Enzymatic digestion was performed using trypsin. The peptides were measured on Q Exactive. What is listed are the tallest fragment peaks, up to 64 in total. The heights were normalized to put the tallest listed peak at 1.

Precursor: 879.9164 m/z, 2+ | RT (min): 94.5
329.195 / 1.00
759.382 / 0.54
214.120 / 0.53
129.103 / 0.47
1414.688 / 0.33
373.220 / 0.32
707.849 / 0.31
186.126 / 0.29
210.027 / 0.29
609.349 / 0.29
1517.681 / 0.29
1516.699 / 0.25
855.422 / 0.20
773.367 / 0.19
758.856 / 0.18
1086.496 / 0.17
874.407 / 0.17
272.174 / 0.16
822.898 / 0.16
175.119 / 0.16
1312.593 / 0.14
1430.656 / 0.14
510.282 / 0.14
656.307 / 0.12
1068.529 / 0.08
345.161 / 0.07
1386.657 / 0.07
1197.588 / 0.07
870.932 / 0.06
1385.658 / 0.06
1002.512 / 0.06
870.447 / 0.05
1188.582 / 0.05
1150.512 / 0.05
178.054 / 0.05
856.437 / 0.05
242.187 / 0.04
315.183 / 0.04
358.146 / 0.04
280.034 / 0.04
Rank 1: NVMPEWKDPAFDPGR, probability 0.99
Monoisotopic mass: 1757.8195 Da
Explained intensity: 54%
Bond coverage: 9 of 14
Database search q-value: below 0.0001
Observed mass: 1757.818 Da
Residues whose order the peaks leave open: P4-E5, P9-D12, P13-G14
Peak assignments: 175.12 y(1) | 186.13 a(2) | 214.12 b(2) | 315.18 int. WK | 329.20 y(3) | 345.16 b(3) | 358.15 int. MPE | 656.31 int. PEWKD | 707.85 y(12)++ | 759.38 y(7) | 773.37 y(13)++ | 822.90 y(14)++ | 874.41 y(8) | 1002.51 y(9) | 1188.58 y(10) | 1414.69 y(12) | 1430.66 b(12)
Likely interfering peptide: LKGFDENVMDVHPTR (2+), giving 242.19 b(2) | 373.22 y(3) | 510.28 y(4) | 609.35 y(5) | 855.42 y(7) | 1068.53 y(9) | 1312.59 y(11) | 1385.66 b(12) | 1516.70 y(13)